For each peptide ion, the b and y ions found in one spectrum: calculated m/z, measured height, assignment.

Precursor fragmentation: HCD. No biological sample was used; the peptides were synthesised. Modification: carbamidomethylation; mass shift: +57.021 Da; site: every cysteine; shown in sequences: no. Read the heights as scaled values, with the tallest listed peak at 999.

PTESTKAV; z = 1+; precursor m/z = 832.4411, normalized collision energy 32
    715.3621 : 999 b7
    644.3250 : 480 b6
    328.1503 : 330 b3
    317.2183 : 250 y3
    415.1823 : 230 b4
    516.2300 : 170 b5
    199.1077 : 160 b2
    505.2980 : 100 y5
    634.3406 : 80 y6
    418.2660 : 70 y4

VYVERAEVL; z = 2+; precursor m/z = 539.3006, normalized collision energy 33
    815.4622 : 999 y7
    847.4308 : 430 b7
    978.5255 : 310 y8
    716.3937 : 240 y6
    263.1390 : 230 b2
    132.1019 : 110 y1
    946.4993 : 100 b8
    231.1703 : 60 y2
    587.3511 : 60 y5
    424.2191 : 20 b7++
    647.3511 : 20 b5
    718.3882 : 20 b6
    360.2129 : 10 y3

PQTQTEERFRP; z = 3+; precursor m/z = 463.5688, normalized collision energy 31
    582.2938 : 999 y9++
    646.3231 : 869 y10++
    226.1186 : 170 b2
    352.6956 : 170 y5++
    637.3178 : 170 b10++
    116.0706 : 100 y1
    531.7700 : 90 y8++
    467.7407 : 60 y7++
    327.1663 : 40 b3
    288.1743 : 30 y4++
    575.3412 : 30 y4
    419.2401 : 20 y3

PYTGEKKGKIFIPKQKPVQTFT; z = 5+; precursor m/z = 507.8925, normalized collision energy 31
    120.0655 : 999 y1
    454.9308 : 400 b12+++
    681.8926 : 370 b12++
    261.1234 : 200 b2
    625.3506 : 140 b11++
    495.2744 : 110 b9++
    548.2351 : 80 b5
    267.1339 : 70 y2
    417.2362 : 70 b11+++
    538.8086 : 70 y9++
    362.1711 : 60 b3
    402.7162 : 50 b7++
    487.2818 : 50 b13+++
    680.7383 : 50 b18+++
    529.9801 : 40 b14+++
    615.3646 : 40 b16+++
    725.4280 : 40 y19+++
    730.4190 : 40 b13++
    757.1071 : 40 b20+++
    587.3350 : 30 y10++
    723.4245 : 30 b19+++
    794.4665 : 30 b14++
    478.6099 : 20 y12+++
    572.6663 : 20 b15+++
    368.2133 : 10 b10+++
    419.1925 : 10 b4

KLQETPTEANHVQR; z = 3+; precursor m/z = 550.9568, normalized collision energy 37
    1051.5280 : 999 y9
    526.2676 : 886 y9++
    724.3849 : 732 y6
    402.2459 : 704 y3
    539.3049 : 661 y4
    653.3478 : 619 y5
    303.1775 : 493 y2
    853.4275 : 464 y7
    175.1190 : 380 y1
    270.1561 : 380 y4++
    600.3351 : 366 b5
    954.4752 : 324 y8
    576.7914 : 253 y10++
    1152.5756 : 211 y10
    477.7412 : 169 y8++
    242.1863 : 155 b2
    327.1775 : 141 y5++
    362.6961 : 141 y6++
    1281.6182 : 141 y11
    427.2174 : 113 y7++
    798.4356 : 113 b7
    927.4782 : 113 b8
    370.2449 : 99 b3
    1112.5582 : 99 b10
    499.2875 : 84 b4
    705.3420 : 56 y12++
    998.5153 : 56 b9
    625.3122 : 42 b11++
    641.3127 : 42 y11++
    761.8840 : 42 y13++
    399.7214 : 28 b7++
    300.6712 : 14 b5++

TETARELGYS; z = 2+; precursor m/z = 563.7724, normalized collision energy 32
    896.4472 : 999 y8
    858.4316 : 989 b8
    231.0975 : 310 b2
    801.4101 : 210 b7
    795.3995 : 200 y7
    106.0499 : 190 y1
    269.1132 : 160 y2
    1021.4949 : 160 b9
    688.3260 : 150 b6
    724.3624 : 90 y6
    559.2834 : 50 b5
    1025.4899 : 50 y9
    344.6667 : 20 b6++
    429.7194 : 20 b8++

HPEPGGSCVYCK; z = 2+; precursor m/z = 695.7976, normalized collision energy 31
    1027.4336 : 999 y9
    235.1190 : 819 b2
    514.2204 : 569 y9++
    307.1435 : 380 y2
    627.2681 : 270 y11++
    1156.4762 : 230 y10
    470.2068 : 220 y3
    1253.5289 : 210 y11
    147.1128 : 190 y1
    364.1616 : 180 b3
    921.3883 : 160 b9
    1084.4517 : 130 b10
    930.3808 : 100 y8
    822.3199 : 90 b8
    729.3058 : 40 y5
    569.2752 : 30 y4
    873.3593 : 30 y7
    1244.4823 : 30 b11
    461.1978 : 20 b9++

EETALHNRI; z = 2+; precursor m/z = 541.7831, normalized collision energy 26
    539.3049 : 999 y4
    412.7405 : 689 y7++
    476.2358 : 549 b8++
    652.3889 : 500 y5
    824.4737 : 480 y7
    402.2459 : 370 y3
    723.4260 : 300 y6
    259.0925 : 250 b2
    477.2618 : 190 y8++
    431.1772 : 140 b4
    360.1401 : 120 b3
    681.3203 : 120 b6
    362.2166 : 110 y6++
    270.1561 : 90 y4++
    326.6981 : 90 y5++
    544.2613 : 70 b5
    288.2030 : 60 y2
    795.3632 : 20 b7

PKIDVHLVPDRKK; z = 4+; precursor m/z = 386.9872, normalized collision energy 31
    643.3886 : 999 y5
    147.1128 : 397 y1
    322.1979 : 397 y5++
    364.5610 : 309 y9+++
    331.5382 : 279 y8+++
    216.1581 : 235 y3++
    454.2660 : 235 b4
    345.7003 : 220 b6++
    496.8036 : 220 y8++
    402.2423 : 191 b7++
    742.4570 : 191 y6
    226.1550 : 162 b2
    603.8513 : 162 y10++
    546.3358 : 147 y4
    428.2742 : 103 y7++
    855.5411 : 103 y7
    660.3933 : 88 y11++
    339.2391 : 73 b3
    371.7321 : 73 y6++
    431.3089 : 73 y3
    440.5980 : 73 y11+++
    690.3933 : 73 b6
    275.2078 : 44 y2
    451.7766 : 44 b8++
    483.2963 : 44 y12+++
    724.4408 : 44 y12++
    215.1344 : 29 y5+++
    466.9454 : 29 b12+++
    553.3344 : 29 b5
    227.6366 : 15 b4++

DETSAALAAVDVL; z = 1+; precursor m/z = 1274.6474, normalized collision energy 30
    575.2308 : 999 b6
    759.3519 : 849 b8
    688.3148 : 729 b7
    830.3890 : 639 b9
    504.1936 : 230 b5
    346.1245 : 190 b3
    929.4575 : 140 b10
    245.0768 : 90 b2
    445.2657 : 30 y4

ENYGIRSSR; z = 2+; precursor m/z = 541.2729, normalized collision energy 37
    476.7516 : 999 y8++
    244.0928 : 618 b2
    175.1190 : 552 y1
    349.1830 : 486 y3
    419.7301 : 302 y7++
    907.4268 : 145 b8
    338.1985 : 131 y6++
    262.1510 : 118 y2
    675.3896 : 79 y6
    733.3628 : 79 b6
    838.4530 : 66 y7
    464.1776 : 53 b4
    309.6877 : 39 y5++
    407.1561 : 39 b3
    505.2841 : 39 y4
    820.3948 : 39 b7
    253.1457 : 26 y4++
    577.2617 : 13 b5
    618.3682 : 13 y5

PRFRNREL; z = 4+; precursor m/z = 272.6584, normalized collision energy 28
    276.4964 : 999 b6+++
    336.1904 : 395 b5++
    417.7327 : 395 y6++
    330.8579 : 354 y7+++
    319.5106 : 312 b7+++
    254.1611 : 208 b2
    132.1019 : 187 y1
    279.1690 : 104 b4++
    531.2885 : 104 y4
    414.2410 : 83 b6++
    478.7623 : 83 b7++
    671.3736 : 83 b5
    127.5842 : 62 b2++
    417.2456 : 62 y3
    344.1985 : 42 y5++